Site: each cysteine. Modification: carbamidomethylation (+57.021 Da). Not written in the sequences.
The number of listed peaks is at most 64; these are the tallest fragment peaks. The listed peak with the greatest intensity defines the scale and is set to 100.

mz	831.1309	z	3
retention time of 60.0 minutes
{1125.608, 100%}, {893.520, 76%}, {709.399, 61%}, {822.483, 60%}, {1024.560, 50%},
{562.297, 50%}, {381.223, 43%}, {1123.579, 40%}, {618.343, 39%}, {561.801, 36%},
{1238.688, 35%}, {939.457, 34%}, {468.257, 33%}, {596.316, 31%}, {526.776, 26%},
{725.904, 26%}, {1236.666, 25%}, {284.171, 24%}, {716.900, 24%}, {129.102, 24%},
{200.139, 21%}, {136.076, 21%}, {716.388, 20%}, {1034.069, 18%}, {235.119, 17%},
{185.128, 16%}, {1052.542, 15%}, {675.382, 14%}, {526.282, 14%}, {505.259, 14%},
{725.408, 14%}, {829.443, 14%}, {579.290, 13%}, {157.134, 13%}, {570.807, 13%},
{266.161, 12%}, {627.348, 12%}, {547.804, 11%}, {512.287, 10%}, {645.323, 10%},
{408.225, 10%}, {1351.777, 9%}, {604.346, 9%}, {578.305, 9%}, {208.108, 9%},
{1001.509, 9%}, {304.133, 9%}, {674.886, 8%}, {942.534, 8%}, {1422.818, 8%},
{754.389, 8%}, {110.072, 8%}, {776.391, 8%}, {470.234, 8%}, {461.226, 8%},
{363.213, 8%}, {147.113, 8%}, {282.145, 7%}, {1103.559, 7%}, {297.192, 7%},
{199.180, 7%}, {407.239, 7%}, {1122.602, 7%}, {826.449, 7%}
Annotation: 110.072 -> H immonium; 129.102 -> y1-H2O; 136.076 -> Y immonium; 147.113 -> y1; 157.134 -> IA-CO internal; 185.128 -> IA internal; 200.139 -> AK internal; 208.108 -> b2-H2O; 235.119 -> PH internal; 266.161 -> y2-H2O; 282.145 -> PPS internal; 284.171 -> y2; 297.192 -> PAK internal; 304.133 -> TMA internal; 363.213 -> y3-H2O; 381.223 -> y3; 407.239 -> b4-H2O; 408.225 -> b4-NH3; 468.257 -> y4; 470.234 -> b9-NH3++; 526.282 -> b10-H2O++; 526.776 -> b10-NH3++; 561.801 -> b11-H2O++; 562.297 -> b11-NH3++; 570.807 -> b11++; 578.305 -> y5-H2O; 579.290 -> y5-NH3; 596.316 -> y5; 618.343 -> b12-H2O++; 627.348 -> b12++; 645.323 -> PPSSYI internal; 674.886 -> b13-H2O++; 675.382 -> b13-NH3++; 709.399 -> y6; 725.408 -> b14-H2O++; 725.904 -> b14-NH3++; 776.391 -> b8-NH3; 822.483 -> y7; 826.449 -> b16-H2O++; 893.520 -> y8; 939.457 -> b9-NH3; 1024.560 -> y9; 1034.069 -> y19++; 1052.542 -> b10-NH3; 1122.602 -> b11-H2O; 1123.579 -> b11-NH3; 1125.608 -> y10; 1236.666 -> b12-NH3; 1238.688 -> y11; 1351.777 -> y12; 1422.818 -> y13
Ranking: {"QPAKPPSSYIALITMAILQSPHK": "99%"}
Calculated monoisotopic mass: 2490.3669 Da
Organism: Homo sapiens
Measured neutral mass: 2490.371 Da
Residues whose order the peaks leave open: Q1-K4, P5-I10

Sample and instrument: Source species: Homo sapiens. Proteins were cut into peptides with trypsin. Method used for fragmentation: HCD.